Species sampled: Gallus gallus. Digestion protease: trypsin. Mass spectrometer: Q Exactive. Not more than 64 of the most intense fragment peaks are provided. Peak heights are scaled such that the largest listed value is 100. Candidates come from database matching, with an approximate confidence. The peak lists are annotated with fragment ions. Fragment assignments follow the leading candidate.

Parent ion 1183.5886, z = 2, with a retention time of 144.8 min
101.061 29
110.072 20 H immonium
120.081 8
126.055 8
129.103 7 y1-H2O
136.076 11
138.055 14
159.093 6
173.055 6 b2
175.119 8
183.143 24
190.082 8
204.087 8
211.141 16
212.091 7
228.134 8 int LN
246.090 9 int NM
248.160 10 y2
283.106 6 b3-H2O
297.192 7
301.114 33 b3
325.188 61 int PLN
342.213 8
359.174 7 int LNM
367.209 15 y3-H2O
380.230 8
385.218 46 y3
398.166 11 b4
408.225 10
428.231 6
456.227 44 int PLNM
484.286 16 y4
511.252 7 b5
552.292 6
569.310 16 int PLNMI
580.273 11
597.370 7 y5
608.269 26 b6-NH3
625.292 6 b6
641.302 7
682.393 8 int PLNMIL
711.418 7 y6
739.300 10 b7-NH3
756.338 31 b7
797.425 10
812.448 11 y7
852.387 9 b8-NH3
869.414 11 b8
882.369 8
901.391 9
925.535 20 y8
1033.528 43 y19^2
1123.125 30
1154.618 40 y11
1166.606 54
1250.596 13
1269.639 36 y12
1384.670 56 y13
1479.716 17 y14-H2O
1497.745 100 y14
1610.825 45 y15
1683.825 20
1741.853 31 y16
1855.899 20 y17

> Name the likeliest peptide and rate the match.
DGQPLNMILDDGGDLTNLVHTK
Conf.: very strong

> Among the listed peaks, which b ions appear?
b2, b3, b4, b5, b6, b7 and b8.

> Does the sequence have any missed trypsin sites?
None.